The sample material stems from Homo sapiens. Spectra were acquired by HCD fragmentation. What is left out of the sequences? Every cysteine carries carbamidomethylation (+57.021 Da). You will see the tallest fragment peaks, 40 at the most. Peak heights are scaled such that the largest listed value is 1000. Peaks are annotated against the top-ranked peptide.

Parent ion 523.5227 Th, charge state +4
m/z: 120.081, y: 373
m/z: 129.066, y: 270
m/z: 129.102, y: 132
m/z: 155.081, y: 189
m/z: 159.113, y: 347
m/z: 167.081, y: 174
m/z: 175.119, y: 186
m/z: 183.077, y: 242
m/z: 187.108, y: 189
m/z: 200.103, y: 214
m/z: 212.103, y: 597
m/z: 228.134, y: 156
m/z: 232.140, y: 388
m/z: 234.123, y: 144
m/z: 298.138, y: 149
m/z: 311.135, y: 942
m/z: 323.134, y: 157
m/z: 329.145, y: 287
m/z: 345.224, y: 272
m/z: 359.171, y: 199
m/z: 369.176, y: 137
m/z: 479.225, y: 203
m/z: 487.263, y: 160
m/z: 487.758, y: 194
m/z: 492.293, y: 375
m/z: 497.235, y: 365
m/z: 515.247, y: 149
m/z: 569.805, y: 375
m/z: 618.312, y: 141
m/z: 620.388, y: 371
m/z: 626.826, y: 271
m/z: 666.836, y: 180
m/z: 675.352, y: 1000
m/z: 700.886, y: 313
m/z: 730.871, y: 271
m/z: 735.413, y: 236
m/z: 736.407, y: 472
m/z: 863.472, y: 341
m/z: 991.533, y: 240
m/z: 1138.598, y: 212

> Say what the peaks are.
mz,ion
120.081,F immonium
159.113,int(VS-CO)
175.119,y1+
183.077,b2-H2O+
187.108,int(VS)
200.103,int(AQ)
212.103,int(PN)
228.134,int(QV)
232.140,y2+
311.135,b3-H2O+
329.145,b3+
345.224,y3+
359.171,int(PNF)
487.263,y8-H2O++
487.758,y8-NH3++
492.293,y4+
497.235,b5-H2O+
515.247,b5+
569.805,y9++
618.312,y10-NH3++
620.388,y5+
626.826,y10++
666.836,y11-NH3++
675.352,y11++
730.871,y12-NH3++
735.413,y6+
863.472,y7+
991.533,y8+
1138.598,y9+

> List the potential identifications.
EAQVSVQPNFQQDKFLGR
Confidence: confident

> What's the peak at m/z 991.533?
That peak, m/z 991.533, is y8+: the last 8 residues (QQDKFLGR), charge 1+.